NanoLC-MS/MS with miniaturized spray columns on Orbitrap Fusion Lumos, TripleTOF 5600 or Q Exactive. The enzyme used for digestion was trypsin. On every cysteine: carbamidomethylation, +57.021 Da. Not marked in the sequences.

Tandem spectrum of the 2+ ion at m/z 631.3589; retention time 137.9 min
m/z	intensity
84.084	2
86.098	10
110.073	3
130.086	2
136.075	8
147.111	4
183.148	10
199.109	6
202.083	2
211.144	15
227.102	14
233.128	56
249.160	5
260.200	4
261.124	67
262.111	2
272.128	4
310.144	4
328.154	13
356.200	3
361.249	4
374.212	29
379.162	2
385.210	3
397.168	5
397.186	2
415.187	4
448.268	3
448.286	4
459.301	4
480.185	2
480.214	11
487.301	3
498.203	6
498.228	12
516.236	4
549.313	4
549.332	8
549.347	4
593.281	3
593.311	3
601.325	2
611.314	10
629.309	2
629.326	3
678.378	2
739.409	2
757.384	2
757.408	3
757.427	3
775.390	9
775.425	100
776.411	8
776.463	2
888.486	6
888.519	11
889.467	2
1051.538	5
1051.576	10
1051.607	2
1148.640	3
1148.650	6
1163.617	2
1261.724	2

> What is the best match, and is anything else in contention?
IPYIPETSTIK
Chance of being right: 0.99
Alternative assignments: -

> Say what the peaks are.
imm(K-NH3) = 84.084 | imm(L/I) = 86.098 | y1-NH3 = 130.086 | imm(Y) = 136.075 | y1 = 147.111 | a2 = 183.148 | internal PE-CO = 199.109 | b2 = 211.144 | internal PE = 227.102 | internal PY-CO = 233.128 | y2 = 260.200 | internal PY = 261.124 | internal PET-H2O = 310.144 | internal PET = 328.154 | b3-H2O = 356.200 | y3 = 361.249 | b3 = 374.212 | internal PETS = 415.187 | y4 = 448.268 | a4 = 459.301 | b4 = 487.301 | internal PETST = 516.236 | y5 = 549.332 | internal PETSTI = 629.326 | y6 = 678.378 | y7-H2O = 757.408 | y7 = 775.425 | y8 = 888.519 | y9 = 1051.576 | y10 = 1148.640 | parent = 1261.724

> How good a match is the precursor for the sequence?
Compared with the calculated m/z (631.3556), the error amounts to +5.3 ppm.

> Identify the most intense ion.
m/z 775.425 is labelled y7, which refers to the last 7 residues (PETSTIK), charge 1+.